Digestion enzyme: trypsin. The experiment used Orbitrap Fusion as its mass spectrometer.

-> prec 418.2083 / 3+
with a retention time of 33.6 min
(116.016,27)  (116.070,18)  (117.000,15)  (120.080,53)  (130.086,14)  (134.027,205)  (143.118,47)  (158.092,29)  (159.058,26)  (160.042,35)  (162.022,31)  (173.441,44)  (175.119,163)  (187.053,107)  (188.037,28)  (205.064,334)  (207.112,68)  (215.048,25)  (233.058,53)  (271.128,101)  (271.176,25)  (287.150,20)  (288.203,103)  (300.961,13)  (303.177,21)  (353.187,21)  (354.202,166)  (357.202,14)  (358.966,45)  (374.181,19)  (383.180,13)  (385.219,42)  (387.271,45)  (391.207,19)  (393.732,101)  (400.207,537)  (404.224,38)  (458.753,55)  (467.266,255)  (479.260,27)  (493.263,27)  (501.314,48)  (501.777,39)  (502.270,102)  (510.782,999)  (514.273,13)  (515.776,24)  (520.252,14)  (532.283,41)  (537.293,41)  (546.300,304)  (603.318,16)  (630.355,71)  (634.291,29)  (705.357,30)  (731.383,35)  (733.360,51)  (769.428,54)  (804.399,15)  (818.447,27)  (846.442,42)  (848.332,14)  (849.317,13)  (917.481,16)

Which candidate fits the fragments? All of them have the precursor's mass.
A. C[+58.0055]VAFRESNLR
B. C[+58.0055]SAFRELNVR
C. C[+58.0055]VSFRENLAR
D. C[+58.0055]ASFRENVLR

D, peptide C[+58.0055]ASFRENVLR. Matched b and y ion counts: 3 for A, 6 for B, 2 for C and 10 for D.

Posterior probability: 99%
Ions assigned:
120.080,F immonium
134.027,a1
158.092,y1-NH3
175.119,y1
205.064,a2
215.048,b2-H2O
233.058,b2
271.176,y2-NH3
288.203,y2
385.219,y6-NH3 2+
387.271,y3
391.207,internal SFR
393.732,y6 2+
458.753,y7-NH3 2+
467.266,y7 2+
501.314,y4
501.777,y8-H2O 2+
502.270,y8-NH3 2+
510.782,y8 2+
520.252,internal SFRE
537.293,y9-H2O 2+
546.300,y9 2+
630.355,y5
769.428,y6-NH3
848.332,b7-H2O
849.317,b7-NH3
Probable co-eluting peptide: GIPGPVGAAGATGAR, charge 3, m/z 417.90; its peaks: y3 303.177, y4 404.224, y6 532.283, y7 603.318, y9 731.383